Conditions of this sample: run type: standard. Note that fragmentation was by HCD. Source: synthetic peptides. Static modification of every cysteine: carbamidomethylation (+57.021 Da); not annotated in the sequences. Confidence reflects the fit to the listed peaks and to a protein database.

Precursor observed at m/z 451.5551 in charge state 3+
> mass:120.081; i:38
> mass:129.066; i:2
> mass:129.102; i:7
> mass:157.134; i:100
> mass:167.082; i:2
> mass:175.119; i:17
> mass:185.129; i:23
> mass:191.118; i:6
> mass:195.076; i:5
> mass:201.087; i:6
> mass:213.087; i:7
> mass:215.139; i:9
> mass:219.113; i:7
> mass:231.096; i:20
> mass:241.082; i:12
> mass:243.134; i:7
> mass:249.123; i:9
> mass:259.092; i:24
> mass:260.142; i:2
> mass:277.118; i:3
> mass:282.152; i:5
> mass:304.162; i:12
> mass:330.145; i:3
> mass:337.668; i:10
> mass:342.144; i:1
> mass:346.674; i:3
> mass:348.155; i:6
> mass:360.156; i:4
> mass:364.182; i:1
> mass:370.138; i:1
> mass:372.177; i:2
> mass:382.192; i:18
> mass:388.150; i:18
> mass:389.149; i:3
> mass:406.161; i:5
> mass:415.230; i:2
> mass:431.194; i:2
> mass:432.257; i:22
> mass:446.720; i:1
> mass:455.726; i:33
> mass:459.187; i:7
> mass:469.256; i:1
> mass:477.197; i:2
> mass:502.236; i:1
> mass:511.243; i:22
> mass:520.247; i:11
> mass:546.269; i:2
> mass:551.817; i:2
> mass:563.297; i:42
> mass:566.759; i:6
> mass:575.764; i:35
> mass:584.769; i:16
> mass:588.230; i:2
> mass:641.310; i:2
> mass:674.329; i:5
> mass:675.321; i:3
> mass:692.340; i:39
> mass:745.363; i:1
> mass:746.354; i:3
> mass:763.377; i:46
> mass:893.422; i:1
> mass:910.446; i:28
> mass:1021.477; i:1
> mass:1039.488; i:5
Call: ALEEFAEMKER - 0.99
Molecular formula: C58H93N15O20S
Mass error: -0.5 ppm
Intensity explained: 92%
Interpreted peaks: 120.08 [immonium F]; 157.13 [a(2)]; 175.12 [y(1)]; 185.13 [b(2)]; 191.12 [internal FA-28]; 201.09 [internal AE]; 215.14 [internal LE-28]; 219.11 [internal FA]; 231.10 [internal EE-28]; 241.08 [internal EE-18]; 243.13 [internal LE]; 249.12 [internal EF-28]; 259.09 [internal EE]; 260.14 [internal MK]; 277.12 [internal EF]; 282.15 [y(4)^2]; 304.16 [y(2)]; 330.15 [internal EFA-18]; 337.67 [y(5)-18^2]; 346.67 [y(5)^2]; 348.16 [internal EFA]; 372.18 [internal LEE]; 382.19 [y(6)^2]; 388.15 [internal EEF-18]; 406.16 [internal EEF]; 415.23 [y(3)-17]; 432.26 [y(3)]; 446.72 [y(7)-18^2]; 455.73 [y(7)^2]; 477.20 [internal EEFA]; 511.24 [y(8)-18^2]; 520.25 [y(8)^2]; 546.27 [y(4)-17]; 563.30 [y(4)]; 575.76 [y(9)-18^2]; 584.77 [y(9)^2]; 641.31 [y(10)^2]; 674.33 [y(5)-18]; 692.34 [y(5)]; 745.36 [y(6)-18]; 746.35 [y(6)-17]; 763.38 [y(6)]; 893.42 [y(7)-17]; 910.45 [y(7)]; 1021.48 [y(8)-18]; 1039.49 [y(8)]